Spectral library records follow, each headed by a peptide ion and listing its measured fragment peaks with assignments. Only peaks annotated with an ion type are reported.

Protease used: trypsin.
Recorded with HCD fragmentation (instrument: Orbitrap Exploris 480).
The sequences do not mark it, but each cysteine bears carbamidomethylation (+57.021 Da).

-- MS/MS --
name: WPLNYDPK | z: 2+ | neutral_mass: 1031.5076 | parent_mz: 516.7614
Product m/z	Rel. Int.	label
129.102	15	y1-H2O
130.087	5	y1-NH3
136.076	100	Imm-Y
147.113	10	y1
159.092	21	Imm-W
226.155	5	y2-H2O
244.166	46	y2
325.190	4	int(PLN)
397.226	4	b3
603.278	16	int(PLNYD)
636.302	4	y5
749.386	4	y6
789.359	5	b6
846.429	10	y7
Est. probability: 99%